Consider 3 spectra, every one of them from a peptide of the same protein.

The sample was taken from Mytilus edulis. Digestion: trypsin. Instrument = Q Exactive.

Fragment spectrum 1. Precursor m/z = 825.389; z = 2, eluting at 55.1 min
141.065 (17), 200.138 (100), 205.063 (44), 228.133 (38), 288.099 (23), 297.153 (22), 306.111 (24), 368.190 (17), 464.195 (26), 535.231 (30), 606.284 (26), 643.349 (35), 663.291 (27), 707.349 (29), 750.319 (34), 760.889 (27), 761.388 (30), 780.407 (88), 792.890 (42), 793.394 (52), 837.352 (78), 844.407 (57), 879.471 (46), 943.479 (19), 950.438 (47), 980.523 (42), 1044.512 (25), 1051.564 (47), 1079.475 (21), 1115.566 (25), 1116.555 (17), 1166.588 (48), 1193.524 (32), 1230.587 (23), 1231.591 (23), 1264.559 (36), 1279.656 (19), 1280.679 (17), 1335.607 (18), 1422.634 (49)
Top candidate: NISAANELSSGAASDDK (prob. 0.90)
Labelled peaks: 200.138 [a2+], 837.352 [y9+], 1422.634 [y15+], 950.438 [y10+], 228.133 [b2+], 1264.559 [y13+], 750.319 [y8+], 1193.524 [y12+], 535.231 [y5+], 663.291 [y7+], 464.195 [y4+], 297.153 [b3-H2O+], 1079.475 [y11+], 1335.607 [y14+], 368.190 [b4-H2O+]
Probably co-isolated: M(+15.99)GTLDATVHTVM(+15.99)ANR/2 at m/z 824.89, with 205.063 [b2+], 306.111 [b3+], 707.349 [y6+], 844.407 [y7+], 943.479 [y8+], 1230.587 [y11+]

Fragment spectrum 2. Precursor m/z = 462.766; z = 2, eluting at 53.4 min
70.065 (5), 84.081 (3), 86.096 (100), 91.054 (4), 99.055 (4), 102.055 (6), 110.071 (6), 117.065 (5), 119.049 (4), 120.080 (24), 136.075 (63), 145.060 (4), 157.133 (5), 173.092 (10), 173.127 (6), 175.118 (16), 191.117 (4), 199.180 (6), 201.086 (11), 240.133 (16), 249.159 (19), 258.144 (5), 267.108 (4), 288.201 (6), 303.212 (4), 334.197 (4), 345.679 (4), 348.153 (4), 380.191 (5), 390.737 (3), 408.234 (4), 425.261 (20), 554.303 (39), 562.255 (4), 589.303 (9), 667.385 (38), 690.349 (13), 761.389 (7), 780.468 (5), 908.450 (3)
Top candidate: GSLLEHLR (prob. 0.99)
Labelled peaks: 86.096 [imm. L/I], 554.303 [y4+], 667.385 [y5+], 425.261 [y3+], 175.118 [y1+], 240.133 [b3-H2O+], 288.201 [y2+], 110.071 [imm. H], 102.055 [imm. E], 780.468 [y6+], 117.065 [a2+], 258.144 [b3+], 380.191 [LEH internal], 334.197 [y5++], 267.108 [EH internal], 145.060 [b2+], 408.234 [y3-NH3+], 390.737 [y6++]

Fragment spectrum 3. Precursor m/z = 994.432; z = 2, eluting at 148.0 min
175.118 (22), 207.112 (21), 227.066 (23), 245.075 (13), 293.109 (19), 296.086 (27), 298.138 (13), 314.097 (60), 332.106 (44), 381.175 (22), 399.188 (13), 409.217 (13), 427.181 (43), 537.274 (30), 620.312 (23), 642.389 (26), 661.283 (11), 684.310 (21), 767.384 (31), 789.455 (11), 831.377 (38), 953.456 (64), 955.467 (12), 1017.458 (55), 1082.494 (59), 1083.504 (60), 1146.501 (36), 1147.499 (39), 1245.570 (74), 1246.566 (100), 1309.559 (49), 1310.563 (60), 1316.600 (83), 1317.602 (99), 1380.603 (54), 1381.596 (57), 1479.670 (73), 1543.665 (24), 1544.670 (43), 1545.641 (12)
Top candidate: EDSLYAYEWFM(+15.99)GAFSR (prob. 0.99)
Labelled peaks: 1317.602 [y11-CH4SO+ isotope], 1316.600 [y11-CH4SO+], 953.456 [y8-CH4SO+], 1083.504 [y9-CH4SO+ isotope], 314.097 [b3-H2O+], 1310.563 [y10+ isotope], 1082.494 [y9-CH4SO+], 1381.596 [y11+ isotope], 1017.458 [y8+], 1380.603 [y11+], 1309.559 [y10+], 332.106 [b3+], 427.181 [b4-H2O+], 1544.670 [y12+ isotope], 1147.499 [y9+ isotope], 831.377 [y7+], 1146.501 [y9+], 767.384 [y7-CH4SO+], 537.274 [y5+], 1543.665 [y12+], 227.066 [b2-H2O+], 620.312 [y6-CH4SO+], 175.118 [y1+], 684.310 [y6+], 245.075 [b2+], 409.217 [y3+], 661.283 [b6-H2O+]

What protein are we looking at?
Tyrosine-protein kinase (MEDL_6393, A0A8S3Q462).

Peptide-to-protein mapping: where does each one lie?
NISAANELSSGAASDDK (45-61), EDSLYAYEWFMGAFSR (127-142), GSLLEHLR (336-343).

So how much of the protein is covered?
41 of 525 residues, which is 8%.